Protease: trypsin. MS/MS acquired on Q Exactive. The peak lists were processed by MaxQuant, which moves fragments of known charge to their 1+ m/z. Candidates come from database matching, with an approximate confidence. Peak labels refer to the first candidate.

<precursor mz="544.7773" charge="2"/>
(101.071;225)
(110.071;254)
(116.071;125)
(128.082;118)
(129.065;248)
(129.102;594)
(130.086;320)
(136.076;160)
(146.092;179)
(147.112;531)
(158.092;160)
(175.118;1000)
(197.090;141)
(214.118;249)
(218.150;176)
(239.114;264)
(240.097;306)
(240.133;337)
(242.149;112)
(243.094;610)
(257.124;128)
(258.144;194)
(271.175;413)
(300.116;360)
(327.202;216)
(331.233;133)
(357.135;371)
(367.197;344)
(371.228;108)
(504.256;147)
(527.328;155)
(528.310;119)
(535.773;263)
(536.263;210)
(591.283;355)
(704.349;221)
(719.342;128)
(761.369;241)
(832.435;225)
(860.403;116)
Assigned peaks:
147.112	y1
367.197	y3
504.256	y4
591.283	y5
719.342	y6
832.435	y7
257.124	b2
129.102	y1-H2O
130.086	y1-NH3
239.114	b2-H2O
240.097	b2-NH3
704.349	b6-H2O
761.369	b7-H2O
101.071	a1
535.773	precursor-H2O++
536.263	precursor-NH3++
242.149	internal QL
110.071	imm. H
136.076	imm. Y
Peptide: QQLQSHGYK, very high, 99%
PTMs: none; Formula: C47H73N15O15; Matched intensity: 48%; Bonds covered: 6 of 8; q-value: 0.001; Measured neutral mass: 1087.540 Da; Residues whose order the peaks leave open: G7-Y8